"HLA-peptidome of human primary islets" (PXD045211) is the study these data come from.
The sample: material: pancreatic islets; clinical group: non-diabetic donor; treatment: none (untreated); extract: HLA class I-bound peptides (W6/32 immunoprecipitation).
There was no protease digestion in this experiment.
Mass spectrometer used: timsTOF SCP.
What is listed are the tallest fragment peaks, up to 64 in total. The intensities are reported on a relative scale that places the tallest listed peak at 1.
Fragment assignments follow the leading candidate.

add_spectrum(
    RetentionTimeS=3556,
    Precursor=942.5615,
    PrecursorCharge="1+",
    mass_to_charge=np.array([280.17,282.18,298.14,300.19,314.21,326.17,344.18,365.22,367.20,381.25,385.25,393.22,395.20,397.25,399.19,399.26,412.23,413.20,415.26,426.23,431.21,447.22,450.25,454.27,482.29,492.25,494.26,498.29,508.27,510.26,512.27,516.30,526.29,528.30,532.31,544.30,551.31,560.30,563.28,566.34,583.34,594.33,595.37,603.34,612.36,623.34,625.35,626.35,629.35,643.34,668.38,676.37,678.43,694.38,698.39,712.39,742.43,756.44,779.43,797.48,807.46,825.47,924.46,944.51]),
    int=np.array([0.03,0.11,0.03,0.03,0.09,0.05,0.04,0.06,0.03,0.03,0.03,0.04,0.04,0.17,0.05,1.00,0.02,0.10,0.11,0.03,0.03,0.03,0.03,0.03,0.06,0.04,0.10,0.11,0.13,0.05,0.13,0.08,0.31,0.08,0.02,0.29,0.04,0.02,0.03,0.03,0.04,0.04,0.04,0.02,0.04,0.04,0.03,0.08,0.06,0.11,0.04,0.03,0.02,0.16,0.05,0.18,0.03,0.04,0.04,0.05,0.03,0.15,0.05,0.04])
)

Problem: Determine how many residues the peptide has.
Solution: Length: 9 residues.

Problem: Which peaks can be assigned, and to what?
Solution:
399.26	y4
528.30	y5 +E
629.35	y6 +T
742.43	y7 +L
314.21	b3 +SLL
415.26	b4 +T
544.30	b5 +E
712.39	b7 +PA
825.47	b8 +L
381.25	y4-H2O
397.25	b4-H2O
526.29	b5-H2O
623.34	b6-H2O
694.38	b7-H2O
807.46	b8-H2O
516.30	a5
797.48	a8
282.18	int. PAL
298.14	int. EPA
326.17	int. LTE-H2O
344.18	int. LTE
399.19	int. TEPA

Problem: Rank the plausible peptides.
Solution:
#1 SLLTEPALV, 0.99

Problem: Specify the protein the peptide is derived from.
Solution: TBC1 domain family member 9 (TBC1D9, Q6ZT07), residues 1219 to 1227.

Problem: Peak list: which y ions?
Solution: y4, y5, y6 and y7.

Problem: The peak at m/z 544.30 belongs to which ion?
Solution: The ion at m/z 544.30 is b5, corresponding to the first 5 residues (SLLTE), charge 1+.

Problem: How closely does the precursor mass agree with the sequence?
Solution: Compared with the calculated m/z (942.5506), the error amounts to +11.5 ppm.